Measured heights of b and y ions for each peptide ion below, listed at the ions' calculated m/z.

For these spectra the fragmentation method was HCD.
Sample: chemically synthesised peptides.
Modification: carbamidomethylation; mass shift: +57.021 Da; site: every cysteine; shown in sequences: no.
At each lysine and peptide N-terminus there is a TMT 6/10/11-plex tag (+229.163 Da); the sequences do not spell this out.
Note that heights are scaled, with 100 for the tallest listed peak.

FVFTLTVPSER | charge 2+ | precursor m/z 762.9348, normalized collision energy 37
377.24/100 b1;175.12/68 y1;476.31/68 b2;1049.56/68 y9
1148.63/58 y10;724.42/53 b4;938.55/53 b6;488.25/47 y4
623.38/42 b3;837.51/37 b5;902.49/37 y8;688.36/21 y6
801.45/21 y7;587.31/16 y5;1037.62/16 b7;1350.75/11 b10

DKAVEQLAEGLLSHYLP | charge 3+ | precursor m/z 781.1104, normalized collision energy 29
907.03/100 b13^2;806.97/89 b11^2;750.43/74 b10^2;863.51/70 b12^2
621.88/33 b7^2;721.92/33 b9^2;657.40/26 b8^2;565.33/19 b6^2
1057.09/19 b15^2;116.07/15 y1;1113.63/15 b16^2;436.78/11 b4^2
501.31/11 b5^2;975.56/11 b14^2;229.15/7 y2

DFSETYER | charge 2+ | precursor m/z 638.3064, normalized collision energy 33
175.12/100 y1;809.39/63 b5;708.34/49 b4;1101.49/48 b7
931.42/47 y7;345.20/38 b1;568.27/33 y4;972.45/27 b6
784.35/15 y6;579.30/8 b3;492.27/7 b2